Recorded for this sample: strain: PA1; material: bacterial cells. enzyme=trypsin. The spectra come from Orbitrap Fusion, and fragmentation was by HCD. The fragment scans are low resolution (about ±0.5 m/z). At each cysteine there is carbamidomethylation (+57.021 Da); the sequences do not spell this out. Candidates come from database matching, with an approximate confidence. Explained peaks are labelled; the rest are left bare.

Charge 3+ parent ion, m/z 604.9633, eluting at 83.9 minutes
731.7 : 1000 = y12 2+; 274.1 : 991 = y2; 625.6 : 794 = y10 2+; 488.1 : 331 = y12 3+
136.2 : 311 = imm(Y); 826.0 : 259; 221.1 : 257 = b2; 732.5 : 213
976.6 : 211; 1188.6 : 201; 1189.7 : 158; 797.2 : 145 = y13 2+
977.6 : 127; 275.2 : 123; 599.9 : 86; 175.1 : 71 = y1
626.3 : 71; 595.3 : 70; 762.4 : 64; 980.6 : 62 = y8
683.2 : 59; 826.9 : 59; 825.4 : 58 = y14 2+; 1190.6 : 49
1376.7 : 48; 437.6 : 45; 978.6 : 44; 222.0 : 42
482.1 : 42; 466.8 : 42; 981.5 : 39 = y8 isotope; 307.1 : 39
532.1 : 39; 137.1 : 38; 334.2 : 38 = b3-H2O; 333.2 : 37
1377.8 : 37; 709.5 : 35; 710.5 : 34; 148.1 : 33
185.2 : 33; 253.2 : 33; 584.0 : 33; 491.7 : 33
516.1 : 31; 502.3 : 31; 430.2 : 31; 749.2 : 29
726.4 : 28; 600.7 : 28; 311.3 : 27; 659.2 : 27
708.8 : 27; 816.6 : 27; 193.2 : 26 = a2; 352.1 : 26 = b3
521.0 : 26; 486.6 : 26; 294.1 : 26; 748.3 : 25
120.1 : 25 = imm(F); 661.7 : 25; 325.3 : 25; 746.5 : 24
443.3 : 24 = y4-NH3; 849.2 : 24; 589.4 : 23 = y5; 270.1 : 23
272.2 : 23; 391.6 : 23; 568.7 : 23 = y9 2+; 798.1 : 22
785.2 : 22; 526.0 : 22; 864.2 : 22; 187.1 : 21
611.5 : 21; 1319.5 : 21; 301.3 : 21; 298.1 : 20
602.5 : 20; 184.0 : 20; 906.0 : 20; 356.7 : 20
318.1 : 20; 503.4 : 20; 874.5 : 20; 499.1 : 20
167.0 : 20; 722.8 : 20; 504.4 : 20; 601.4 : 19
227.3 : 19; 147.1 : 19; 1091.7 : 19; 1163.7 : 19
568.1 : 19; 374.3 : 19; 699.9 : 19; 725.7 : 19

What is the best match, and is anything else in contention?
YGMPDLRPFFEADVR
Match probability: 0.99